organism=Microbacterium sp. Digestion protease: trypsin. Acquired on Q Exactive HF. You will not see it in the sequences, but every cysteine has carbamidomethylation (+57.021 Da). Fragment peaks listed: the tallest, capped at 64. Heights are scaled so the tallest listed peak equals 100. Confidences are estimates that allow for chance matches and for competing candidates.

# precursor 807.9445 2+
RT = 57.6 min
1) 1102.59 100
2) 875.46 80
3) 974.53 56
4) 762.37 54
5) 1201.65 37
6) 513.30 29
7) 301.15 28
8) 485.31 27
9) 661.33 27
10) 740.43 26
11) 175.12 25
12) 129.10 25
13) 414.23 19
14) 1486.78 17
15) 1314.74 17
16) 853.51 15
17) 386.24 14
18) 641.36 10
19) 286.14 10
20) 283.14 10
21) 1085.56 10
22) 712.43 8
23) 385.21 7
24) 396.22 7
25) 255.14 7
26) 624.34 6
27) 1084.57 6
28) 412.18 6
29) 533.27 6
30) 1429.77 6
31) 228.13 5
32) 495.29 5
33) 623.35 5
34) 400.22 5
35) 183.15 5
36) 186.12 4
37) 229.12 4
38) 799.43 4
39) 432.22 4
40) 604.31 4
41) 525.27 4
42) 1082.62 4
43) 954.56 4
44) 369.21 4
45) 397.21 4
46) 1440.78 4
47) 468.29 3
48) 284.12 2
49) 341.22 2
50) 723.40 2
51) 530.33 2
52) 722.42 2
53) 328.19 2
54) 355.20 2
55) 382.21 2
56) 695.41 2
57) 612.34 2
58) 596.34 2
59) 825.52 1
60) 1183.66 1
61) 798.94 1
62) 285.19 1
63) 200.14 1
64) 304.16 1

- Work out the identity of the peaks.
  175.12 [y1], 304.16 [y2], 432.22 [y3], 533.27 [y4], 604.31 [y5], 661.33 [y6], 762.37 [y7], 875.46 [y8], 974.53 [y9], 1102.59 [y10], 1201.65 [y11], 1314.74 [y12], 1429.77 [y13], 1486.78 [y14], 186.12 [b2], 301.15 [b3], 414.23 [b4], 513.30 [b5], 641.36 [b6], 740.43 [b7], 853.51 [b8], 954.56 [b9], 1082.62 [b11], 1183.66 [b12], 1440.78 [b14], 1084.57 [y10-18], 1085.56 [y10-17], 283.14 [b3-18], 284.12 [b3-17], 396.22 [b4-18], 397.21 [b4-17], 495.29 [b5-18], 623.35 [b6-18], 624.34 [b6-17], 722.42 [b7-18], 723.40 [b7-17], 386.24 [a4], 485.31 [a5], 712.43 [a7], 825.52 [a8], 798.94 [precursor-18(2+)], 799.43 [precursor-17(2+)], 200.14 [internal VQ-28], 228.13 [internal VQ], 229.12 [internal DL], 286.14 [internal GDL], 328.19 [internal DLV], 341.22 [internal LVQ], 385.21 [internal GDLV]

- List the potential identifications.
  KGDLVQVITGATQER (confidence 0.99)

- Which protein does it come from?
  50S ribosomal protein L24 (rplX, A0ACD4B493, Microbacterium maritypicum), residues 6 to 20.

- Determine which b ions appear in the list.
  b2, b3, b4, b5, b6, b7, b8, b9, b11, b12 and b14.